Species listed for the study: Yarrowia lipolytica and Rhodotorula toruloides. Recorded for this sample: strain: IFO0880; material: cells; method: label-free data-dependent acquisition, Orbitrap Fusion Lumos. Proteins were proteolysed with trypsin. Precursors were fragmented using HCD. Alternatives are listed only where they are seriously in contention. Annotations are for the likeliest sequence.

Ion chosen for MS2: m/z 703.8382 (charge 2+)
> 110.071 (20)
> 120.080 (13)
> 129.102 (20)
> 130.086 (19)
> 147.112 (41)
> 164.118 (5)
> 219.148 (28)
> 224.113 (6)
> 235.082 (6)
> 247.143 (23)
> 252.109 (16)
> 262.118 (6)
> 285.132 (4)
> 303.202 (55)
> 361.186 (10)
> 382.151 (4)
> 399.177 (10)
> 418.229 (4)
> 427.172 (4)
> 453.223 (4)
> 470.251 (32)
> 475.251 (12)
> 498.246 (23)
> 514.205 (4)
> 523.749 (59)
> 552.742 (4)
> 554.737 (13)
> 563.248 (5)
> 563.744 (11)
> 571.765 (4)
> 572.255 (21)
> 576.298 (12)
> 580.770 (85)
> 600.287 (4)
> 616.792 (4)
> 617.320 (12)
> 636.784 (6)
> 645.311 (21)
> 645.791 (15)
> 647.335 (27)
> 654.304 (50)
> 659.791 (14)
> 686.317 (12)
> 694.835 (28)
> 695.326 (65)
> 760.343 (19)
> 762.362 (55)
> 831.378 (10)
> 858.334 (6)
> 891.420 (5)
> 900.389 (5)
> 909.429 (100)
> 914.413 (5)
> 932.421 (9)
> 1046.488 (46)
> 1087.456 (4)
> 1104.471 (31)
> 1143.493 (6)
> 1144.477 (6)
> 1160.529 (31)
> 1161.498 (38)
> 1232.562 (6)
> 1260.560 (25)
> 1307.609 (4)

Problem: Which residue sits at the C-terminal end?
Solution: It is lysine (K).

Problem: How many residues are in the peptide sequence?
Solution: Length: 13 residues.

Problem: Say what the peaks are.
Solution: 147.112 y1 | 303.202 y3 | 418.229 y4 | 475.251 y5 | 576.298 y6 | 647.335 y7 | 762.362 y8 | 909.429 y9 | 1046.488 y10 | 523.749 y10^2+ | 1160.529 y11 | 580.770 y11^2+ | 1307.609 y12 | 654.304 y12^2+ | 247.143 b2 | 361.186 b3 | 498.246 b4 | 645.311 b5 | 760.343 b6 | 831.378 b7 | 932.421 b8 | 1104.471 b10 | 552.742 b10^2+ | 1161.498 b11 | 1260.560 b12 | 129.102 y1-H2O | 130.086 y1-NH3 | 891.420 y9-H2O | 571.765 y11-H2O^2+ | 645.791 y12-NH3^2+ | 914.413 b8-H2O | 1087.456 b10-NH3 | 1143.493 b11-H2O | 1144.477 b11-NH3 | 219.148 a2 | 470.251 a4 | 617.320 a5 | 1232.562 a12 | 694.835 p-H2O^2+ | 695.326 p-NH3^2+ | 224.113 int NH-CO | 252.109 int NH | 262.118 int FN | 285.132 int HF | 399.177 int FNH | 514.205 int NHFD | 110.071 H immonium | 120.080 F immonium

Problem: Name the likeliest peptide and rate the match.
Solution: VFNHFDATGDGVK (prob. 0.99)

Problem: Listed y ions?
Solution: y1, y3, y4, y5, y6, y7, y8, y9, y10, y11 and y12.